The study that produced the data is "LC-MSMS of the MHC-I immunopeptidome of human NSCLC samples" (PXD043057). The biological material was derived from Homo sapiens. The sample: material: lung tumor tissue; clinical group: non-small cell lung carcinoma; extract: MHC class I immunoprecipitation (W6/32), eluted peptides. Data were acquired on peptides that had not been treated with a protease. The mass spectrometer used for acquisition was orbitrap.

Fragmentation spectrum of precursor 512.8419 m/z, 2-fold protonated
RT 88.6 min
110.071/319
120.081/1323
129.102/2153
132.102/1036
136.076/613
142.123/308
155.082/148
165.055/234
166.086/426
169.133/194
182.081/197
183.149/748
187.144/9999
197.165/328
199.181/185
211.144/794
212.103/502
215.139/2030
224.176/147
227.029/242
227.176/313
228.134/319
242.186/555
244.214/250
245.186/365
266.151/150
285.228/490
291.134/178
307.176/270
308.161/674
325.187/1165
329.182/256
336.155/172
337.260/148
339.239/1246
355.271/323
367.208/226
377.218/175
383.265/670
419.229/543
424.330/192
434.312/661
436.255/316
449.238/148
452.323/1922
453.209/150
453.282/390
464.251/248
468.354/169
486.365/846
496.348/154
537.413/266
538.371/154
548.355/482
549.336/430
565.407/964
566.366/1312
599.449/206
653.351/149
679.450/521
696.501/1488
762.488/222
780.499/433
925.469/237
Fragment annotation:
mz,ion
132.102,y(1)
187.144,a(2)
215.139,b(2)
227.176,y(2)-18
245.186,y(2)
325.187,int. LNP
329.182,b(3)
339.239,int. PLK
355.271,int. LKL
452.323,int. PLKL
453.282,int. NPLK
468.354,y(4)-18
486.365,y(4)
565.407,int. PLKLL
599.449,y(5)
696.501,y(6)
762.488,b(7)-18
780.499,b(7)
Leading candidate: TLNPLKLLL (prob. 98%)
Modifications: none; Calculated monoisotopic mass: 1023.6692 Da; Explained intensity: 55%; Cleavages seen: 6 of 8; Source protein: Secretoglobin family 3A member 1 (SCGB3A1, Q96QR1); Residues: 53-61; Taxon: Homo sapiens